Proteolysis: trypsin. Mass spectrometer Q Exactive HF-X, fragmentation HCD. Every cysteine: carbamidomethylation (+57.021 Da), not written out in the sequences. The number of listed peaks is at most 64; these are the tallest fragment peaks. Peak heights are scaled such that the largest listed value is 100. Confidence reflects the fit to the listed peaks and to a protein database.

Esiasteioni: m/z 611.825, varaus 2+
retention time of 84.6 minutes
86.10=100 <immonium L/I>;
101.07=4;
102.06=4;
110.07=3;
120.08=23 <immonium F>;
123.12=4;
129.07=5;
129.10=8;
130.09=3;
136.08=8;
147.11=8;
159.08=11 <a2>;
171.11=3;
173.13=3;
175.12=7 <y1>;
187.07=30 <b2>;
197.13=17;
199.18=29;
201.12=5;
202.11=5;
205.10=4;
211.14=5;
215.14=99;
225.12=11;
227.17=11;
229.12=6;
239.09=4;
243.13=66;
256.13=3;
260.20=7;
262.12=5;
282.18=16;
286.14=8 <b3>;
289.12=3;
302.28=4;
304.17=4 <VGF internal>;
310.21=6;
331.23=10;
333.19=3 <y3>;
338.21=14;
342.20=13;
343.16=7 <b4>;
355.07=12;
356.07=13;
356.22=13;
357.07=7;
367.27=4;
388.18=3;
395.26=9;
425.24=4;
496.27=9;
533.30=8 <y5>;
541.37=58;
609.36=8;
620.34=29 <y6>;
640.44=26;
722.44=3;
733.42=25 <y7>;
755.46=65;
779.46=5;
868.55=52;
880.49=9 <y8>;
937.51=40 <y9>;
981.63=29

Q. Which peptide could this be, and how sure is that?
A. DAVGFLSSLTGR
Confidence: confident
Not ruled out: -
Another precursor seems to contribute: EIIIDVPLALK/2 at m/z 612.38, with y1 at 147.11, b2 at 243.13, y2 at 260.20, y3 at 331.23, b3 at 356.22, y5 at 541.37, y6 at 640.44, y7 at 755.46, y8 at 868.55, y9 at 981.63